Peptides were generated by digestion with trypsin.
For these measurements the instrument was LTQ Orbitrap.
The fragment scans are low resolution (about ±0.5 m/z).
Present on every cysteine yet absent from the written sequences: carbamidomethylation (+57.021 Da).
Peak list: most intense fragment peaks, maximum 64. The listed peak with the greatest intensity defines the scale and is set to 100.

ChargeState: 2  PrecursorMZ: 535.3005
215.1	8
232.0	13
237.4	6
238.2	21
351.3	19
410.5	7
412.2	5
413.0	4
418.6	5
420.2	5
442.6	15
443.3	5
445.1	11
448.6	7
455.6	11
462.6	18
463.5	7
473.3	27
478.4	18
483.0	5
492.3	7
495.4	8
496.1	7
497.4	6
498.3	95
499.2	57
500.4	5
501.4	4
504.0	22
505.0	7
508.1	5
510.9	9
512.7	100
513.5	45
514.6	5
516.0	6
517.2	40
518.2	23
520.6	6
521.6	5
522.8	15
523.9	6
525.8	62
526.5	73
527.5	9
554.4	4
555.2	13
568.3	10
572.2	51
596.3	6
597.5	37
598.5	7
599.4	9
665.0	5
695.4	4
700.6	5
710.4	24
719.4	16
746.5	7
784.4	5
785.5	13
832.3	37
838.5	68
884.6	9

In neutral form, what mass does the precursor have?
The expression (m/z − 1.00728) × 2 evaluates to 1068.586 Da.

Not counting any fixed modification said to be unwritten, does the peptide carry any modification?
Yes, the following: a heavy SILAC label on R9.

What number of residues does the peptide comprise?
Its length is 9 residues.

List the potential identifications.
{"ACQLVFIGR[+6.0201]": "firm"}

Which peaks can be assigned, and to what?
498.3 (y4); 526.5 (precursor-H2O²⁺); 838.5 (y7); 572.2 (b5); 597.5 (y5); 832.3 (b7); 473.3 (b4); 710.4 (y6); 238.2 (y2); 351.3 (y3); 719.4 (b6); 555.2 (b5-NH3); 232.0 (b2); 598.5 (y5 iso1)